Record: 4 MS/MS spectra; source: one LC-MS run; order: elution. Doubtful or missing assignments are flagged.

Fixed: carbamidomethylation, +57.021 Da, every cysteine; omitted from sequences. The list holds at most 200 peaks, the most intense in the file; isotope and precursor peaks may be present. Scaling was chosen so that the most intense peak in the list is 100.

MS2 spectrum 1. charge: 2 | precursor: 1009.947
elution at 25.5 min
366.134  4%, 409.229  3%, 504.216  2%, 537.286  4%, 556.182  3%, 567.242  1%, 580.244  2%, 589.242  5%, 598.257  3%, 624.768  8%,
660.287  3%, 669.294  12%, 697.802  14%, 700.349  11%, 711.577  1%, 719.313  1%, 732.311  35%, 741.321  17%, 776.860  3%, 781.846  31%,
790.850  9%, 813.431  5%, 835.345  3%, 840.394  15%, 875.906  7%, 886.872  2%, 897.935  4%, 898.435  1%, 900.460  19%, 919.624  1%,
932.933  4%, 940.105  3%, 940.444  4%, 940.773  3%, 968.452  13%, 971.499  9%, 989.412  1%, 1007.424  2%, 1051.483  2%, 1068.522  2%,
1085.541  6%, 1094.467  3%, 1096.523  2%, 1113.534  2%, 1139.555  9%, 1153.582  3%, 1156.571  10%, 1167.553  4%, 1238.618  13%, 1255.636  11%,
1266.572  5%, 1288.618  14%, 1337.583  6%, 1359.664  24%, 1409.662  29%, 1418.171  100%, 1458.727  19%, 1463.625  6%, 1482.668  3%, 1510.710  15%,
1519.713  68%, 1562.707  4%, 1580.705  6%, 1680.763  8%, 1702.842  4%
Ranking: not identified

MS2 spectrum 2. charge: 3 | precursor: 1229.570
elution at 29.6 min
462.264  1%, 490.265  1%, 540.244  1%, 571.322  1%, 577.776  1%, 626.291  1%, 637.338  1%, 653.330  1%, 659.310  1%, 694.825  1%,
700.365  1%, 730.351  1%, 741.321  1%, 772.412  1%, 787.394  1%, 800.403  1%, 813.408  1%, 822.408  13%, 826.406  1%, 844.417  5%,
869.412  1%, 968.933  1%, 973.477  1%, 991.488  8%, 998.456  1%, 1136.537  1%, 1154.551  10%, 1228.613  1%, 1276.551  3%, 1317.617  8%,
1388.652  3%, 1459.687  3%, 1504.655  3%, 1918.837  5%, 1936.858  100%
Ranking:
1. VM[Oxidation]CDGTRCGLCLLVVWPSFFEEM[Oxidation]QRSFSSR (low)
Peak identities:
mz,ion
968.933,b16(2+)
1918.837,y15-18
1936.858,b16

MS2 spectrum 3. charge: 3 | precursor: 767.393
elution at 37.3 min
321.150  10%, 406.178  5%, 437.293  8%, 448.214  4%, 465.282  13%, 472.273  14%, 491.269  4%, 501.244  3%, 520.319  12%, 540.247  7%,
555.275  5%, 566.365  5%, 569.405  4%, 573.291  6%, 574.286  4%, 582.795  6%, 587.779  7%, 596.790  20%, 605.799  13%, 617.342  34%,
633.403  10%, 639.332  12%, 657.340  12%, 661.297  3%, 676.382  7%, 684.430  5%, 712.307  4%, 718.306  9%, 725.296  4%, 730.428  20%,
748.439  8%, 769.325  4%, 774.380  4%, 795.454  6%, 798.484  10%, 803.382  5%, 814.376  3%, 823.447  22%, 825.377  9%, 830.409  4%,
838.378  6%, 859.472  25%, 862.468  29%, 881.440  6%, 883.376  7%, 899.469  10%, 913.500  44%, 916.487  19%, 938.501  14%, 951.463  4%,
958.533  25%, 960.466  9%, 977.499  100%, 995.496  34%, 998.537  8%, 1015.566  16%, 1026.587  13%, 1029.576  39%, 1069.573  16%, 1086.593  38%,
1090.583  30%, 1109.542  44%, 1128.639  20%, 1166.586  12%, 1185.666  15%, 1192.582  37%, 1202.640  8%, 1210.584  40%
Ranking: unassigned

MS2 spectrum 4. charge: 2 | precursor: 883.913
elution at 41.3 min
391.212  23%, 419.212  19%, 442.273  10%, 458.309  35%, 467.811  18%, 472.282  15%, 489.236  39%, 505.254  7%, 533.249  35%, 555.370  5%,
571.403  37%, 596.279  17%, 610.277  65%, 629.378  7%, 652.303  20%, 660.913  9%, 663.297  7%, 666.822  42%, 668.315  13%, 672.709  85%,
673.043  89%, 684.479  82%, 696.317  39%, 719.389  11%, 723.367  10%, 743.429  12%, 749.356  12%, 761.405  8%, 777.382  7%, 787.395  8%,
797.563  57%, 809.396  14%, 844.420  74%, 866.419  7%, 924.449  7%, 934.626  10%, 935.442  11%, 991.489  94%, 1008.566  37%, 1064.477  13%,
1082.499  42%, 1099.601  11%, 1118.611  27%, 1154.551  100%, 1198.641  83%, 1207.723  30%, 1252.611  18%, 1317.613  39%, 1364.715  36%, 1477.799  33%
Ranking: no reliable match

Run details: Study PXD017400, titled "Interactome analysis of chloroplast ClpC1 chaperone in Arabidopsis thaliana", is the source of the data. Sampled organism(s): Arabidopsis thaliana. Recorded for this sample: material: rosette leaf, StrepTactin affinity eluate. The sample was digested using trypsin. Data acquired on Q Exactive.